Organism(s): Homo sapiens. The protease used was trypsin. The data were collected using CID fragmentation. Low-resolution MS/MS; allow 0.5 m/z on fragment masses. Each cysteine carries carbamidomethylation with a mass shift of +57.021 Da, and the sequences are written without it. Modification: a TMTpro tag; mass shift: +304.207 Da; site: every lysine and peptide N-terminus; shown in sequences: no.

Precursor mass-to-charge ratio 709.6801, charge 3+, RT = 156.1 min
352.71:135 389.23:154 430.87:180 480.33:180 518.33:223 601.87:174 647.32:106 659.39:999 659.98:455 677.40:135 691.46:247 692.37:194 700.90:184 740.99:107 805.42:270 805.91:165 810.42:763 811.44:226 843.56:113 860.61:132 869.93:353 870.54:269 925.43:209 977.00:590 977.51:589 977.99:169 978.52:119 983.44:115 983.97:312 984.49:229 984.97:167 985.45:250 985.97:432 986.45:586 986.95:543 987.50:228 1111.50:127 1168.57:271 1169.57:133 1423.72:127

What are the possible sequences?
- RNEGVVGGEDYEEVDR [99%]

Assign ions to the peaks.
352.71 b3 2+, 389.23 y3, 430.87 b5 2+, 480.33 b6 2+, 518.33 y4, 601.87 b9 2+, 647.32 y5, 659.39 b10 2+, 740.99 b11 2+, 805.42 b12 2+, 810.42 y6, 811.44 y6 iso1, 843.56 b5-NH3, 860.61 b5, 869.93 b13 2+, 925.43 y7, 977.00 b15 2+, 1111.50 y9, 1168.57 y10, 1169.57 y10 iso1, 1423.72 y13

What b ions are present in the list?
b3, b5, b6, b9, b10, b11, b12, b13 and b15.

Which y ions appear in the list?
y3, y4, y5, y6, y7, y9, y10 and y13.